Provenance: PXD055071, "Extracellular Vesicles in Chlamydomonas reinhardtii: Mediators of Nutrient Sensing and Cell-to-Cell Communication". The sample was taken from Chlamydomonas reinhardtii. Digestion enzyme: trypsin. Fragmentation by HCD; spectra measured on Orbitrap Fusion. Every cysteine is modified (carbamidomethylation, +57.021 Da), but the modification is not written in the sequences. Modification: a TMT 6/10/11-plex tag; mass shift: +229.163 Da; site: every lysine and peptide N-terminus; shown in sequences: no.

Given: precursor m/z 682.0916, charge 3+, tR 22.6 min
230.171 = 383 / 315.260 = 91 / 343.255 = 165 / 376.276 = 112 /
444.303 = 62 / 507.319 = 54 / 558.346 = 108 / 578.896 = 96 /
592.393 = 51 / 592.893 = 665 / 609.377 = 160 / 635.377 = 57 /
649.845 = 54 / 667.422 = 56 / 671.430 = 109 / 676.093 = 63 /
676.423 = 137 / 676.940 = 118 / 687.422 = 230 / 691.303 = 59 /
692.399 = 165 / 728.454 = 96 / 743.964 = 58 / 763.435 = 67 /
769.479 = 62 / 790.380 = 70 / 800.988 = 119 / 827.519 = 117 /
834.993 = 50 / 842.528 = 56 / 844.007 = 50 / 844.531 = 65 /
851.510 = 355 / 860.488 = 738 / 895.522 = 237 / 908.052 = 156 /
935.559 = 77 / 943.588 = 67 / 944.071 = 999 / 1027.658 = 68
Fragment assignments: 230.171: intact tag, 315.260: a1, 343.255: b1, 376.276: y1, 444.303: b2, 507.319: y2, 558.346: b3, 592.893: b7^2+, 609.377: y8^2+, 635.377: y4, 671.430: b4, 676.093: parent-18^3+, 676.423: parent-17^3+, 676.940: b9^2+, 687.422: y10^2+, 692.399: y5, 728.454: b5, 743.964: y11^2+, 763.435: y6, 769.479: b12^2+, 800.988: y12^2+, 827.519: b6, 834.993: b13^2+, 851.510: y13^2+, 860.488: y7
Best match: ITNIGVKPAGGAMK (near certain, 99%)
Chemical formula: C83[13C]12H165N20[15N]3O23S
Precursor error: +2.3 ppm
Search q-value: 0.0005
Order not fixed by the main ion series: G11-A12